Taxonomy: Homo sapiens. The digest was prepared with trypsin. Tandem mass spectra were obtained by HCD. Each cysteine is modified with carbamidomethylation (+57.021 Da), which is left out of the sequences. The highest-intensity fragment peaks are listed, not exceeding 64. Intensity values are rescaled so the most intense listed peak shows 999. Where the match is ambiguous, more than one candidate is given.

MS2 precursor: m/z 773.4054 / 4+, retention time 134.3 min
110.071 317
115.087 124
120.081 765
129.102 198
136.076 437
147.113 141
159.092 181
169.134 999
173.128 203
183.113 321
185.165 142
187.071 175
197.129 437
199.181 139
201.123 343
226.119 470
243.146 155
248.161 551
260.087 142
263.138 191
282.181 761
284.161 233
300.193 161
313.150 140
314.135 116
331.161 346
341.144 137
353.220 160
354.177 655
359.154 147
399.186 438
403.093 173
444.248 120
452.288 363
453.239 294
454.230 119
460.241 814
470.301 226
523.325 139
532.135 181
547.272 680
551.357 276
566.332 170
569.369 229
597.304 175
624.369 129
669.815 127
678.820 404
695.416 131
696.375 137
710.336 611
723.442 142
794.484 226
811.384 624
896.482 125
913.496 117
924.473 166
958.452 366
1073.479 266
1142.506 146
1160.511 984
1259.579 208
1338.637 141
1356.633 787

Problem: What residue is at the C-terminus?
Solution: That is lysine (K).

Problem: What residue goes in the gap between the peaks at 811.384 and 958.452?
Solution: A difference of 147.068 is observed; it matches phenylalanine (F), residue mass 147.068.

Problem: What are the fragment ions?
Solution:
147.113: y1 +K
248.161: y2 +T
460.241: y4 +PD
547.272: y5 +S
710.336: y6 +Y
811.384: y7 +T
958.452: y8 +F
1073.479: y9 +N[Deamidated]
1160.511: y10 +S
1259.579: y11 +V
1356.633: y12 +P
678.820: y12 2+
201.123: b2 +VT
300.193: b3 +V
470.301: b5 +LG
569.369: b6 +V
129.102: y1-H2O
1142.506: y10-H2O
669.815: y12-H2O 2+
183.113: b2-H2O
282.181: b3-H2O
452.288: b5-H2O
551.357: b6-H2O
723.442: b8-H2O
794.484: b9-H2O
173.128: a2
169.134: int VP-CO
197.129: int VP
226.119: int PQ
284.161: int PVS
314.135: int PDT
353.220: int GVPV
354.177: int PQQ
399.186: int PVSN[Deamidated]
566.332: int PQQVL
120.081: immonium F
136.076: immonium Y

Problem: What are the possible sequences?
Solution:
- VTVLGVATAPQQVLSNGVPVSN[Deamidated]FTYSPDTK | 99%

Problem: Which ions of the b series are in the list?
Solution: b2, b3, b5 and b6.

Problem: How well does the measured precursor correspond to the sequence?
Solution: Taking 773.4053 as the calculated m/z, the error equals +0.1 ppm.

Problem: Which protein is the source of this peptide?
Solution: Lysosomal alpha-glucosidase (GAA, P10253), residues 904 to 933.